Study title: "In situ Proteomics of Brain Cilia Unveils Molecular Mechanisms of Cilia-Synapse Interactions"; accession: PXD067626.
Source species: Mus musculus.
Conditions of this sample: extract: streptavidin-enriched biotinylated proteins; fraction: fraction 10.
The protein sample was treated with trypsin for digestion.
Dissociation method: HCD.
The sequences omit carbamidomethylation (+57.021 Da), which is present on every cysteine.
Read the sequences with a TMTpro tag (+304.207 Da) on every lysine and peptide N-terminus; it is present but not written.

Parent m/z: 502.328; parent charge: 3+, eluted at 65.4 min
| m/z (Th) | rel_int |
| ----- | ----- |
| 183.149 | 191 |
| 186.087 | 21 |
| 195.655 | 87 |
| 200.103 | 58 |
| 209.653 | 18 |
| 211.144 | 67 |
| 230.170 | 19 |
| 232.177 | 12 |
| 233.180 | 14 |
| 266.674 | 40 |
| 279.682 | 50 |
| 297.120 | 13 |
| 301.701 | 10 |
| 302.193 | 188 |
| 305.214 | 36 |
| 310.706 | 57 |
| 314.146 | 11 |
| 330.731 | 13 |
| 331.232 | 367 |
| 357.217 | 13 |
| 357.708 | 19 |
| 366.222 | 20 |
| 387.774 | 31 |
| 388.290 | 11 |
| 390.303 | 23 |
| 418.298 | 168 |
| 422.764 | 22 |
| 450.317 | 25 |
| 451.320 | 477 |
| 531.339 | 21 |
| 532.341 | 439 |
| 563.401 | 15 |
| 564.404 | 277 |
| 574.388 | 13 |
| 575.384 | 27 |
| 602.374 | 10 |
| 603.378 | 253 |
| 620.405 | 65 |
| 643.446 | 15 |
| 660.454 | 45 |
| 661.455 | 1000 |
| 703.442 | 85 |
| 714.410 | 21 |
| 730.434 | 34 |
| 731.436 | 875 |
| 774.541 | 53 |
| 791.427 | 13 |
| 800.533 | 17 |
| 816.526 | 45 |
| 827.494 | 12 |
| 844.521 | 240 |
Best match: INAQLPLK
Chance of being right: 99%
Elemental formula: C57[13C]14H123N13[15N]4O17
Share of listed intensity explained: 85%
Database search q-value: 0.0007
Protein match: Dephospho-CoA kinase domain-containing protein (Dcakd, Q8BHC4)
Residues: 159-166
Organism: Mus musculus
Peak identities: {"451.32": "y1+", "564.40": "y2+", "661.46": "y3+", "331.23": "y3++", "774.54": "y4+", "387.77": "y4++", "418.30": "b1+", "532.34": "b2+", "603.38": "b3+", "731.44": "b4+", "844.52": "b5+", "643.45": "y3-H2O+", "714.41": "b4-NH3+", "827.49": "b5-NH3+", "390.30": "a1+", "575.38": "a3+", "703.44": "a4+", "816.53": "a5+", "183.15": "int. LP-CO", "186.09": "int. NA", "200.10": "int. AQ", "211.14": "int. LP", "314.15": "int. NAQ", "305.21": "tag ion"}